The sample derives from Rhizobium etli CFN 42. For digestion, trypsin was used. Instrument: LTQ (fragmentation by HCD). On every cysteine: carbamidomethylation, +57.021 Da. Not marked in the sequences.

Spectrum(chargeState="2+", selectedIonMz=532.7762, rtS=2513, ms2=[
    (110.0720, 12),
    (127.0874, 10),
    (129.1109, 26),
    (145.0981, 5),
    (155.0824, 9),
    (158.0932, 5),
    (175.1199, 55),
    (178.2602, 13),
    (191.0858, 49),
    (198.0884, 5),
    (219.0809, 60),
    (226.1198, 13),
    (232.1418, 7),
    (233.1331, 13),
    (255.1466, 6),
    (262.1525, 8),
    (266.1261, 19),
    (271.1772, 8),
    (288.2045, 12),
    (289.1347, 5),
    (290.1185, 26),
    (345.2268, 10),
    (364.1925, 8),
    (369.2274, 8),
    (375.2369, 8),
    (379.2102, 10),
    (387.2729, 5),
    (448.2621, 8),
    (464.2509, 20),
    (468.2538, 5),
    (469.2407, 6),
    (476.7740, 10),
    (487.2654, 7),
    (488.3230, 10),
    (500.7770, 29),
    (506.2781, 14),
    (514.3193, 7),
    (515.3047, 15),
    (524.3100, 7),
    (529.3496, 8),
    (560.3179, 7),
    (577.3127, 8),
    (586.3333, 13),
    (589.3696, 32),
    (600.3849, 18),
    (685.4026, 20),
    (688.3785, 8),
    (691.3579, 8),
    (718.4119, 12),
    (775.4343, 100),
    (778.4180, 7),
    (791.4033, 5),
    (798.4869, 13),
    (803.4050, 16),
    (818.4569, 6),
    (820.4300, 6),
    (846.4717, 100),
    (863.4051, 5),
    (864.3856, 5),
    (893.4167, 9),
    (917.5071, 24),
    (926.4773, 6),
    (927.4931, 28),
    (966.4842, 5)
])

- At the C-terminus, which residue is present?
  R (arginine).

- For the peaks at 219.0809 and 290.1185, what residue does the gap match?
  The interval measures 71.0376 and matches alanine (A), residue mass 71.0371.

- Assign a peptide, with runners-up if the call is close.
  M[Oxidation]AAGETTVIR
Certainty: high

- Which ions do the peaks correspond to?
  y1 at 175.1199, y2 at 288.2045, y3 at 387.2729, y4 at 488.3230, y5 at 589.3696, y6 at 718.4119, y7 at 775.4343, y8 at 846.4717, y9 at 917.5071, b2 at 219.0809, b3 at 290.1185, y1-NH3 at 158.0932, y2-NH3 at 271.1772, b2-CH4SO at 155.0824, b3-CH4SO at 226.1198, a2 at 191.0858, prec-CH4SO 2+ at 500.7770

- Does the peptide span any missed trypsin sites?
  It has none.